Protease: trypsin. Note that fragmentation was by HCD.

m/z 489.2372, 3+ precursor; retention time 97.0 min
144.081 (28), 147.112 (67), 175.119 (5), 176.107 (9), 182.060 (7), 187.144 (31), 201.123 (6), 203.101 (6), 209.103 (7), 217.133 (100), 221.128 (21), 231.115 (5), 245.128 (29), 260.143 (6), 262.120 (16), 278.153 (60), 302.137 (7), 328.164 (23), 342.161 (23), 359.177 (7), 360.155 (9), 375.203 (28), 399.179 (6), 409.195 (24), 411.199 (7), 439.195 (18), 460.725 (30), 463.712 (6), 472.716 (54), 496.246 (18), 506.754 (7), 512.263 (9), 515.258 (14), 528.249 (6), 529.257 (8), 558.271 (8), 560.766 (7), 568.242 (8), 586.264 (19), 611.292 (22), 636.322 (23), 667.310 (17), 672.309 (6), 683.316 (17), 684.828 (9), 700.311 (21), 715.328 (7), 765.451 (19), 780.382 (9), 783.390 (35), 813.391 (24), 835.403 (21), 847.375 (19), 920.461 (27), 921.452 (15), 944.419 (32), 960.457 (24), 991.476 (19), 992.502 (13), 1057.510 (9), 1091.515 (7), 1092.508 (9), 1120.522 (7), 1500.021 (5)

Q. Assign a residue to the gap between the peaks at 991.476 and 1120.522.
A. Peak-to-peak difference 129.046; matches glutamate (E), residue mass 129.043.

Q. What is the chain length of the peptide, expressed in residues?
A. It has 12 residues.

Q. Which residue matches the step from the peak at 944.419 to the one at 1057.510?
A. The distance between the peaks is 113.091, which fits the residue mass of leucine or isoleucine (L/I), 113.084.

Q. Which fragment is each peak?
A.
- y1, 147.112
- y2, 278.153
- y3, 409.195
- y5, 636.322
- y6, 783.390
- y7++, 460.725
- y8, 991.476
- y8++, 496.246
- y9, 1120.522
- y9++, 560.766
- y10++, 611.292
- y11++, 684.828
- b2, 245.128
- b6, 683.316
- b6++, 342.161
- b8, 944.419
- b8++, 472.716
- b9, 1057.510
- b9++, 529.257
- y2-H2O, 260.143
- b3-H2O, 328.164
- b5-H2O, 528.249
- b8-H2O++, 463.712
- b10-NH3++, 586.264
- a2, 217.133
- int. AH, 209.103
- int. FN, 262.120
- int. NLM, 359.177
- int. FNL, 375.203
- int. HFN, 399.179
- int. TEAH, 439.195
- int. HFNL, 512.263

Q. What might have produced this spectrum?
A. PFTEAHFNLMMK (confident)

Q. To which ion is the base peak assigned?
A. m/z 217.133 is labelled a2, which refers to the first 2 residues (PF), charge 1+, minus CO.

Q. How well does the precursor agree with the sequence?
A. Against the calculated m/z of 489.2371, the error is +0.3 ppm.